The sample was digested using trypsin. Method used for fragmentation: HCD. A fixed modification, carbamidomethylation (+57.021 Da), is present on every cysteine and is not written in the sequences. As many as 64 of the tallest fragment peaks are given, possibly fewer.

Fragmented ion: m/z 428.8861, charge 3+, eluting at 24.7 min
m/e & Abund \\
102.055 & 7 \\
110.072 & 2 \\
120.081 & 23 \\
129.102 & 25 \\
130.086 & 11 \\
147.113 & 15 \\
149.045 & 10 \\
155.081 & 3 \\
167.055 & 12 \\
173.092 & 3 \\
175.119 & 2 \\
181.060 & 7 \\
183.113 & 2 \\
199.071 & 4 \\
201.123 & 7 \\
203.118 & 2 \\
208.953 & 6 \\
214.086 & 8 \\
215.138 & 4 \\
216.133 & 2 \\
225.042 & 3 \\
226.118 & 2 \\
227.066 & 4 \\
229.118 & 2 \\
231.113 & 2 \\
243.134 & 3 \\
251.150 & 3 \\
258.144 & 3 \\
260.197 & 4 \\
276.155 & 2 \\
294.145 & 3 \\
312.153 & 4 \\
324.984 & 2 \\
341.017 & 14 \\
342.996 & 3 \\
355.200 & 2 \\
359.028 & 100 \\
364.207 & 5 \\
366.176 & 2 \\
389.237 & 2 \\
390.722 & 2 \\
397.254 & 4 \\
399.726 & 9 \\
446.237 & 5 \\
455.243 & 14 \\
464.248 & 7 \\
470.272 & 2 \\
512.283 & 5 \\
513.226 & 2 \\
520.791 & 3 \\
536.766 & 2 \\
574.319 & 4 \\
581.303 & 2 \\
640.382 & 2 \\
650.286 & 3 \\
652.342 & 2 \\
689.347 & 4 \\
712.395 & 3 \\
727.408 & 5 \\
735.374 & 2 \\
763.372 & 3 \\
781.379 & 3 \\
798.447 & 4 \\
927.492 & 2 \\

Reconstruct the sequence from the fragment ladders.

The 3+ precursor at m/z 428.8861 corresponds to a neutral mass of 1283.636 Da.

From a start of water plus a proton (19.018), the y ions read from the C-terminal end:
y1 147.113: +128.095 = K
y2 260.197: +113.084 = L/I
y3 397.254: +137.057 = H
y4 512.283: +115.029 = D
y5 640.382: +128.099 = K
y6 727.408: +87.026 = S
y7 798.447: +71.039 = A
y8 927.492: +129.045 = E
Beyond the last y ion, up to the whole peptide (MH+): 357.15 = residues left unassigned

Sequence with mass gaps: [gap 357.15]EASKDHLK. Any L could be I.

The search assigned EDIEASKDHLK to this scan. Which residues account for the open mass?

357.15 = EDI (calculated 357.154)
Calculated mass 1283.636 Da; observed 1283.636 Da.

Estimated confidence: confident
Fragment assignments: 147.11 -> y1, 260.20 -> y2, 397.25 -> y3, 512.28 -> y4, 640.38 -> y5, 727.41 -> y6, 364.21 -> y6 2+, 798.45 -> y7, 399.73 -> y7 2+, 927.49 -> y8, 464.25 -> y8 2+, 520.79 -> y9 2+, 513.23 -> b9 2+, 129.10 -> y1-H2O, 130.09 -> y1-NH3, 355.20 -> y6-H2O 2+, 390.72 -> y7-H2O 2+, 455.24 -> y8-H2O 2+, 227.07 -> b2-H2O, 102.06 -> a1, 366.18 -> internal DHL, 110.07 -> immonium H